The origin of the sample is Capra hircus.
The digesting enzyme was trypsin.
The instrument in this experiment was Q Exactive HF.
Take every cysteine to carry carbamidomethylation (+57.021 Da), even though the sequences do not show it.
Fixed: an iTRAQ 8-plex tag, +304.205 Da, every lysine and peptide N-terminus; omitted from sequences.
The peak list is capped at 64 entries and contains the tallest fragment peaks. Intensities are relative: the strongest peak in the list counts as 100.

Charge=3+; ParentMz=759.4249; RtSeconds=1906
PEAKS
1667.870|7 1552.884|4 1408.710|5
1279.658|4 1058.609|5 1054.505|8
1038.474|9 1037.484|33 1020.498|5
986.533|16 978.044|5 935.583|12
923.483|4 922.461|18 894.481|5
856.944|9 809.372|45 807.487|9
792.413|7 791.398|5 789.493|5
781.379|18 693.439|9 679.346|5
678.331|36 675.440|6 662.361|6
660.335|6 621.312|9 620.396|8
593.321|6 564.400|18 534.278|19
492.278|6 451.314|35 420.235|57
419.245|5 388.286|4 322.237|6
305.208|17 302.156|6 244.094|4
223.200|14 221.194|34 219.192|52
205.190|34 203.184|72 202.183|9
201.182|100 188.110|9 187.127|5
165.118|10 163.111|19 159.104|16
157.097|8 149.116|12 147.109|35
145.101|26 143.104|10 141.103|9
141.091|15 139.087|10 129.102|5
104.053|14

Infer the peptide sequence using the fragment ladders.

The precursor is at m/z 759.4249, its charge is 3+, and its neutral mass is 2275.253 Da.

y series, read from the C-terminus, beginning at water plus a proton (19.018):
y1 451.314: +432.296 = K(+304.21)
y2 564.400: +113.086 = L/I
y3 693.439: +129.039 = E
y4 807.487: +114.048 = N
Step from the final y ion to the whole peptide (MH+): 1468.77 = a gap, left open

b series read N-terminus first; origin at a proton (1.007):
b1 420.235: +419.228 = D with the terminal +304.21
b2 534.278: +114.043 = N
b3 621.312: +87.034 = S
b4 678.331: +57.019 = G
b5 809.372: +131.041 = M
b6 922.461: +113.089 = L/I
b7 1037.484: +115.023 = D

From b 1037.484, y 807.487 and the neutral mass: 432.30 = K(+304.21)

The peptide DNSGMIDKNELK is the match, with a theoretical mass of 2275.261 Da. The ladders do not distinguish L from I.

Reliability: near certain
Annotation:
| m/z | ion |
|---|---|
| 104.053 | Imm-M |
| 420.235 | b(1) |
| 451.314 | y(1) |
| 534.278 | b(2) |
| 564.400 | y(2) |
| 593.321 | a(3) |
| 620.396 | y(5)^2 |
| 621.312 | b(3) |
| 675.440 | y(3)-H2O |
| 678.331 | b(4) |
| 693.439 | y(3) |
| 781.379 | a(5) |
| 792.413 | b(9)^2 |
| 807.487 | y(4) |
| 809.372 | b(5) |
| 856.944 | b(10)^2 |
| 922.461 | b(6) |
| 1037.484 | b(7) |